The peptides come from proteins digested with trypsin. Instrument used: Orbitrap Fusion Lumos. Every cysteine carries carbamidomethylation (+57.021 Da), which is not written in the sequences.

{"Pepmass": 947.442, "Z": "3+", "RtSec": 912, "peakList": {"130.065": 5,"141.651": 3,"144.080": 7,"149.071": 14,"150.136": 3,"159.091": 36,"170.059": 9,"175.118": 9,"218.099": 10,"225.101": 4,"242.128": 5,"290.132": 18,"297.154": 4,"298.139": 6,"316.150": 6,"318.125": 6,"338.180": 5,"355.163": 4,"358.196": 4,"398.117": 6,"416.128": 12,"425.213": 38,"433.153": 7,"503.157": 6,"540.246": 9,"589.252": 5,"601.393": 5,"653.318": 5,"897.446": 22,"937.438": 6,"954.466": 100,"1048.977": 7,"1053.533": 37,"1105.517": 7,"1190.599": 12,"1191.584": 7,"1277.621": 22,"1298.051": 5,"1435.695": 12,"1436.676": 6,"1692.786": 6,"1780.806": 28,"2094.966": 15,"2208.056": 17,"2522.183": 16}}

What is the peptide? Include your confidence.
WMDSLLSNLGCQSASHVGPFIDSYR - very strong

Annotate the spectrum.
175.118	y1
338.180	y2
425.213	y3
540.246	y4
653.318	y5
897.446	y7
954.466	y8
1053.533	y9
1190.599	y10
1277.621	y11
1435.695	y13
1780.806	y16
2094.966	y19
2208.056	y20
318.125	b2
433.153	b3
937.438	y8-NH3
290.132	a2
298.139	int DSL-H2O
316.150	int DSL
159.091	W immonium

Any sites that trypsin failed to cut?
None present.

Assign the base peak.
The peak at m/z 954.466 is the ion y8, which here means the last 8 residues (GPFIDSYR), charge 1+.

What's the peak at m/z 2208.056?
m/z 2208.056 is y20: the last 20 residues (LSNLGCQSASHVGPFIDSYR), charge 1+.

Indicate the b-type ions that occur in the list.
b2 and b3.